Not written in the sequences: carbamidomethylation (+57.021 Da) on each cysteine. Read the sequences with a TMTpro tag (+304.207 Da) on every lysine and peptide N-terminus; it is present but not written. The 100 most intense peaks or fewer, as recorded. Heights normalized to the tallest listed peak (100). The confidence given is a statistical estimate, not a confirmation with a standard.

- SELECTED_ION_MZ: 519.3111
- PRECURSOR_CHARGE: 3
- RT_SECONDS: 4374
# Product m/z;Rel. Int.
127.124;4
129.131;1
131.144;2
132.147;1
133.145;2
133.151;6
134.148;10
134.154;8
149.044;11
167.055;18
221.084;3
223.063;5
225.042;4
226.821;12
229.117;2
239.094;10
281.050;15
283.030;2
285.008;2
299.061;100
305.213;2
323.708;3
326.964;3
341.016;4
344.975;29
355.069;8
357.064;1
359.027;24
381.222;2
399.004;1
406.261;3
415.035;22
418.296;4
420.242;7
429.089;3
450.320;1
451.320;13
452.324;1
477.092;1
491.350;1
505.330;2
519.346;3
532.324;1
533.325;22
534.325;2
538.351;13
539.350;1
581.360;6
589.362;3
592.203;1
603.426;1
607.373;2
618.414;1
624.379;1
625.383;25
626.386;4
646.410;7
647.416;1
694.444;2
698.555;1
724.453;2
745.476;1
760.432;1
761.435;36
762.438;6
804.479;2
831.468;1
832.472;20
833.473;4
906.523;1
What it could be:
1. DLLDAVSSK: very high, 99%
Mods: only the fixed ones
Monoisotopic mass: 1554.9114 Da
Error: +0.0 ppm
Cleavages seen: 8 of 8
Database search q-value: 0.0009
Protein: Putative protease (Bd0449, Q6MQL6)
Protein's organism: Bdellovibrio bacteriovorus
Measured neutral mass: 1554.911 Da
Explained peaks:
reporter 127.124
reporter 129.131
reporter 131.144
reporter 132.147
reporter 133.145
reporter 133.151
reporter 134.148
reporter 134.154
intact tag 305.213
b1+ 420.242
y1+ 451.320
y1+ iso1 452.324
a2+ 505.330
b2+ 533.325
b2+ iso1 534.325
y2+ 538.351
y2+ iso1 539.350
y3-H2O+ 607.373
a3+ 618.414
y3+ 625.383
y3+ iso1 626.386
b3+ 646.410
b3+ iso1 647.416
y4+ 724.453
b4+ 761.435
b4+ iso1 762.438
a5+ 804.479
b5+ 832.472
b5+ iso1 833.473

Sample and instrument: The material is from Bdellovibrio bacteriovorus HD100. Conditions of this sample: strain: HD100 and K-12 MG1655; material: cell pellet; genotype: wild type; medium: Ca/HEPES buffer. The peptides come from proteins digested with trypsin. The mass spectrometer was Orbitrap Fusion Lumos.